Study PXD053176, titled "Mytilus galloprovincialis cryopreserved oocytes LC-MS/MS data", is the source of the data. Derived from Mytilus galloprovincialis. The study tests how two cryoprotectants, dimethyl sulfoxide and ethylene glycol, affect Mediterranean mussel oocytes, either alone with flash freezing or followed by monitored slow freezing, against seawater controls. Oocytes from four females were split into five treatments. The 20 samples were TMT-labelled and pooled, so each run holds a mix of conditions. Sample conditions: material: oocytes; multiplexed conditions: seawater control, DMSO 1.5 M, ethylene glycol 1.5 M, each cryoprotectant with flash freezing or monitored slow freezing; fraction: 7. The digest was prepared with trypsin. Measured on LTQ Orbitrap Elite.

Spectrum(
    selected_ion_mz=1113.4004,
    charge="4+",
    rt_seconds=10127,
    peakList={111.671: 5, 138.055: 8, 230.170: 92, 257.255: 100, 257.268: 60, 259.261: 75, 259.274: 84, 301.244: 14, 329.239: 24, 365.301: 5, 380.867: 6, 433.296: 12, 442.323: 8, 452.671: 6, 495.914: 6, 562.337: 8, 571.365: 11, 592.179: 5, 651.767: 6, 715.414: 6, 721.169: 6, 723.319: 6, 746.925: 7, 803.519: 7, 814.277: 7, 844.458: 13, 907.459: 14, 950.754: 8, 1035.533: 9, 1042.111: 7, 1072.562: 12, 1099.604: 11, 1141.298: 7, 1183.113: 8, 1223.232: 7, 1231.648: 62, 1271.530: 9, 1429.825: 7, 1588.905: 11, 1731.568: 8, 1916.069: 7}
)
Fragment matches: whole tag 230.170 | y10 1231.648 | b1 329.239 | y7 907.459 | a1 301.244 | b6 844.458 | b8 1072.562 | y2 433.296 | y11 1588.905 | b3 571.365 | y8 1035.533 | b2 442.323 | y3 562.337 | b9 1429.825 | b9++ 715.414
Ranked matches:
- [+229.1629]-VLESADLDK[+229.1629]LNLGGQANIIIVNLK[+229.1629]PVQGSSNEGK[+229.1629] - 90%
Modifications: a TMT 6/10/11-plex tag on the N-terminus, a TMT 6/10/11-plex tag on K9, a TMT 6/10/11-plex tag on K24 and a TMT 6/10/11-plex tag on K34
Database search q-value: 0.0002
Protein match: V-type H+-transporting ATPase S1 subunit (MGAL_10B088486, A0A8B6CFM7)
Organism: Mytilus galloprovincialis
Neutral mass: 4449.572 Da